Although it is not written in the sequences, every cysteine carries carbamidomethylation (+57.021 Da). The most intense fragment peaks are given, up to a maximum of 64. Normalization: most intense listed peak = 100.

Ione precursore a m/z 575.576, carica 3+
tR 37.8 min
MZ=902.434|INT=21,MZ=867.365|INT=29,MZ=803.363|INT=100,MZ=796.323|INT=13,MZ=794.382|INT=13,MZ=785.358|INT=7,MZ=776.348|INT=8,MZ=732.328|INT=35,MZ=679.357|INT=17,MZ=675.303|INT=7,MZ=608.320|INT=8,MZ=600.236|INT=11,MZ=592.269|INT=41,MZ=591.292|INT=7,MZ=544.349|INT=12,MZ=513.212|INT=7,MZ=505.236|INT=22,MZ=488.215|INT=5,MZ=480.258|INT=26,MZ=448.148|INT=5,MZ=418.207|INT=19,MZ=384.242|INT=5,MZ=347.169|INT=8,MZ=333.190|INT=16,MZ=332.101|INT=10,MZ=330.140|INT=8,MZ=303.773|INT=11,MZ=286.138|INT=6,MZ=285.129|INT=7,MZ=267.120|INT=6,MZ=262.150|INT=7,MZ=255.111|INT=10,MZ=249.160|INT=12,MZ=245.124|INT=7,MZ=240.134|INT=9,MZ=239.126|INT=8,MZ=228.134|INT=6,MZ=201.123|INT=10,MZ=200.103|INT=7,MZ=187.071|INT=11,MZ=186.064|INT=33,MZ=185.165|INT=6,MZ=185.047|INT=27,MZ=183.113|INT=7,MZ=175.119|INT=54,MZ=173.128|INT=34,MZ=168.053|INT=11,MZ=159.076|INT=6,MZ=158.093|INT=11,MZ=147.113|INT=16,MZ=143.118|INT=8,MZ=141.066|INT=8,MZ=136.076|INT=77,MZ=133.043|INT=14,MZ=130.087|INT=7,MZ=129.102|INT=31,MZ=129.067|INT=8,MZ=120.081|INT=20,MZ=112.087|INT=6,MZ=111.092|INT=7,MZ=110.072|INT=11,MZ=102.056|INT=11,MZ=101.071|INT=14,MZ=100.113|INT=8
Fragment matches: y1 +R 175.119, y2 +S 262.150, y3 +A 333.190, y4 +F 480.258, y5 +Q 608.320, y6 +A 679.357, y7 +D 794.382, y1-17 158.093, y2-17 245.124, y5-17 591.292, a2 249.160, internal CGN 332.101, immonium Q 101.071, immonium R-17 112.087, immonium F 120.081, immonium C(cam) 133.043, immonium Y 136.076
First choice: IYCGNCYDAQFASR (0.99)
Chemical formula: C73H105N21O24S2
Bond coverage: 7 of 13
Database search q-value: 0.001
Source protein: Limpet, isoform J (Lmpt, M9MRX0)
Species: Drosophila melanogaster
Measured neutral mass: 1723.706 Da

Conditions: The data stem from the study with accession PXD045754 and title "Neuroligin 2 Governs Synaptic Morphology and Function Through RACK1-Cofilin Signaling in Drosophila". Taxon: Drosophila melanogaster. The study asks how Drosophila Neuroligin 2 (DNlg2) controls F-actin assembly at the neuromuscular junction. Mass spectrometry was used to find DNlg2-interacting proteins. One experiment used GFP-Trap pull-down of EGFP-tagged DNlg2 against a GFP-only control. The other used GST pull-downs of the extracellular and intracellular DNlg2 fragments incubated with adult fly head lysate. Sample conditions: extract: affinity pull-down. Proteolytic enzyme: trypsin. Precursors were fragmented using HCD; instrument: Q Exactive.